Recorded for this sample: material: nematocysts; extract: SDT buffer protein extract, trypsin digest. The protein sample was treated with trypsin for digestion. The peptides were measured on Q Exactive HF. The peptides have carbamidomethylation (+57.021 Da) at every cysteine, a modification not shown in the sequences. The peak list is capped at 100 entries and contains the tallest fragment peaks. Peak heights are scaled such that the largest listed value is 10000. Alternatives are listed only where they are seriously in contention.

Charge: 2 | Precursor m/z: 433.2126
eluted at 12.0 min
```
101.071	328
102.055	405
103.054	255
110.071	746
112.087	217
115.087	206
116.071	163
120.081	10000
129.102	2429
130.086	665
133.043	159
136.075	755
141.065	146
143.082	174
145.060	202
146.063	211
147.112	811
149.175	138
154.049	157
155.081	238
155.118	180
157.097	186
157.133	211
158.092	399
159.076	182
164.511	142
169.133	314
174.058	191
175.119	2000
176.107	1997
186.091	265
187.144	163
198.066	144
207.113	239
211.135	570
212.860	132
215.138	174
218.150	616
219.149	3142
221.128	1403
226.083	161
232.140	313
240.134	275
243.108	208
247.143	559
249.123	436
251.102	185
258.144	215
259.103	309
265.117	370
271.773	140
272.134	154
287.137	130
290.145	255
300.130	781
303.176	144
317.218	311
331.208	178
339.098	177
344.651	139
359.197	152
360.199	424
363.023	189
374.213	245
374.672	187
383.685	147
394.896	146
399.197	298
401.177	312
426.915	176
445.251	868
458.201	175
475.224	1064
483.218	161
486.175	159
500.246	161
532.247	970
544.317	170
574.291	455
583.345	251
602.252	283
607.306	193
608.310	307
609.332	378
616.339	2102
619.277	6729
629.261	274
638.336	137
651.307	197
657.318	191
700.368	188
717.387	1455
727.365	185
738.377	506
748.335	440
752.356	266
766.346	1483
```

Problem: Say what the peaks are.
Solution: 112.087 is R-NH3 immonium, 120.081 is F immonium, 145.060 is internal SG, 158.092 is y1-NH3, 175.119 is y1, 219.149 is a2, 243.108 is internal GNA, 247.143 is b2, 259.103 is internal SGN, 272.134 is y2-H2O, 290.145 is y2, 374.672 is y7-H2O++, 458.201 is y4-NH3, 475.224 is y4, 532.247 is y5, 602.252 is y6-NH3, 619.277 is y6, 748.335 is y7-H2O, 766.346 is y7

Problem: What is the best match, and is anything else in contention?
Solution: VFSGNADR - near certain